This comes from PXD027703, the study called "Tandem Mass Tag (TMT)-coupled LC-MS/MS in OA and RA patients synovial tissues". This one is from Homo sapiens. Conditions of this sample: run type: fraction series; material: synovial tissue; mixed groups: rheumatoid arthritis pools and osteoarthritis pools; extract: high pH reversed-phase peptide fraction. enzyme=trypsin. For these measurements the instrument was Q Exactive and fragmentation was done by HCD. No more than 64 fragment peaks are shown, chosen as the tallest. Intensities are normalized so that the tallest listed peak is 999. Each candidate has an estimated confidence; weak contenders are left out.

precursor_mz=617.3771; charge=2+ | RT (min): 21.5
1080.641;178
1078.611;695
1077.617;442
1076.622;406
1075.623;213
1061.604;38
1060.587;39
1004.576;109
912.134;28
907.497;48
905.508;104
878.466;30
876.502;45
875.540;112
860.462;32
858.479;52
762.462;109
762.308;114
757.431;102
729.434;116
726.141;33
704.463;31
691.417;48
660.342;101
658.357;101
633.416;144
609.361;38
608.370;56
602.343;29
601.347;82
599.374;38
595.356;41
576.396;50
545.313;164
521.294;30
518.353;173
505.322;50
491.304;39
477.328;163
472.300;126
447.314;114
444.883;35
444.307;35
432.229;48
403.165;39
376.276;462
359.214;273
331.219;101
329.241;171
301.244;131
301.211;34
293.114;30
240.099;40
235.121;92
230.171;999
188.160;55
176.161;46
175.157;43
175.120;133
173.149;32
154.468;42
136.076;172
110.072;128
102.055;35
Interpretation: (tmt)-EIEGVTK(tmt)
Estimated probability: 99%
PTMs: a TMT 6/10/11-plex tag on the N-terminus and a TMT 6/10/11-plex tag on K7
Molecular formula: C49[13C]8H98N10[15N]2O17
Theoretical neutral mass: 1232.7382 Da
Precursor error: +1.2 ppm
Bond coverage: 6 of 6
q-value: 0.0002
From protein: Exocyst complex component 4 (EXOC4, Q96A65)
Residues: 547-553
Organism: Homo sapiens
Order not shown by the fragments: none
Peak assignments: 102.06 (immonium E), 230.17 (tag ion), 331.22 (a1), 359.21 (b1), 376.28 (y1), 444.31 (a2), 472.30 (b2), 477.33 (y2), 576.40 (y3), 601.35 (b3), 608.37 (precursor-H2O^2), 633.42 (y4), 658.36 (b4), 729.43 (a5), 757.43 (b5), 762.46 (y5), 858.48 (b6), 875.54 (y6)